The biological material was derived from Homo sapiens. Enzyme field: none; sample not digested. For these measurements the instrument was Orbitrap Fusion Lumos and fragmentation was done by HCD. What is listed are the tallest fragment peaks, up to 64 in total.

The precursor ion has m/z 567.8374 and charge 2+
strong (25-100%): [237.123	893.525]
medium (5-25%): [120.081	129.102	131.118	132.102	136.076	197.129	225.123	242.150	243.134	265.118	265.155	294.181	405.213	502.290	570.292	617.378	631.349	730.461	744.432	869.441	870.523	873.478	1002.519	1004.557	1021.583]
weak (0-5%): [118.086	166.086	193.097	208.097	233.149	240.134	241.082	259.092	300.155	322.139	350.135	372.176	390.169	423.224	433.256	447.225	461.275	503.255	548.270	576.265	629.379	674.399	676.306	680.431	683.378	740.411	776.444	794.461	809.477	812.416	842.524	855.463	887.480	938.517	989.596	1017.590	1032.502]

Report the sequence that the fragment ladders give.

Precursor at m/z 567.8374 and 2+, hence neutral mass 1133.660 Da.

y series, reading in from the C-terminus, initial value water plus a proton (19.018):
y1 118.086: +99.068 = V
y2 265.155: +147.069 = F
y4 461.275: +196.120 = possibly P + V
y5 617.378: +156.103 = R
y6 730.461: +113.083 = L/I
y7 893.525: +163.064 = Y
y8 1021.583: +128.058 = Q
The last y ion falls 113.08 short of MH+, which corresponds to L/I

The b series is read from the N-terminus and starts from a proton (1.007):
b2 242.150: +241.143 = possibly L/I + Q
b3 405.213: +163.063 = Y
b5 674.399: +269.186 = possibly L/I + R
b7 870.523: +196.124 = possibly P + V
b8 1017.590: +147.067 = F
Gap between the last b ion and the whole peptide (MH+, less water): 99.07 = V

Combined: LQYLR(196.124 Da)FV. These steps give only the mass of each gap. Read L as L or I.

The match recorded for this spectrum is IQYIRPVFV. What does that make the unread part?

- PV: calculated 196.121, observed 196.124
Its calculated mass is 1133.660 Da, and the precursor gives 1133.660.

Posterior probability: 0.99
Fragment assignments: y1 = 118.086 | y2 = 265.155 | y4 = 461.275 | y5 = 617.378 | y6 = 730.461 | y7 = 893.525 | y8 = 1021.583 | b2 = 242.150 | b3 = 405.213 | b5 = 674.399 | b7 = 870.523 | b8 = 1017.590 | y8-NH3 = 1004.557 | b2-NH3 = 225.123 | a7 = 842.524 | a8 = 989.596 | internal PV = 197.129 | internal YIR = 433.256 | imm F = 120.081 | imm Y = 136.076